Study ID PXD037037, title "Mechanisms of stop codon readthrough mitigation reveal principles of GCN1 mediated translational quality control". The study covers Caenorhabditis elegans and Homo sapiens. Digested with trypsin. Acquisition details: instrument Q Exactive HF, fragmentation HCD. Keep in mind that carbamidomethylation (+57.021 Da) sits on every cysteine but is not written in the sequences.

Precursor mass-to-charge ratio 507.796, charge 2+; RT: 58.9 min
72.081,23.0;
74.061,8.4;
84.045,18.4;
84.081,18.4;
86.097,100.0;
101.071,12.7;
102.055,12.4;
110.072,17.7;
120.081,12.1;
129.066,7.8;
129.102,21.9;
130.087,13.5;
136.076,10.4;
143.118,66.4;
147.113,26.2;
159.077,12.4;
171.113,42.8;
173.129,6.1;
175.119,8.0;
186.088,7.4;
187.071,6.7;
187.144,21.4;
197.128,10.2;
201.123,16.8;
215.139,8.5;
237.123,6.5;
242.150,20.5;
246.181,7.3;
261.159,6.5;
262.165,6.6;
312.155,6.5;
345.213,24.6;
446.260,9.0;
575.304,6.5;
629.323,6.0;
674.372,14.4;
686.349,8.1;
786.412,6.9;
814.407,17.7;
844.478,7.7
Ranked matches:
  GIAVVETPTK	near certain
Formula: C45H79N11O15
Explained intensity: 65%
Bonds covered: 7 of 9
Observed mass: 1013.577 Da
Peak assignments: 72.081 is imm(V) | 74.061 is imm(T) | 84.045 is imm(E-H2O) | 84.081 is imm(K-NH3) | 86.097 is imm(L/I) | 102.055 is imm(E) | 129.102 is y1-H2O | 130.087 is y1-NH3 | 143.118 is a2 | 147.113 is y1 | 171.113 is b2 | 242.150 is b3 | 345.213 is y3 | 446.260 is y4 | 575.304 is y5 | 674.372 is y6 | 844.478 is y8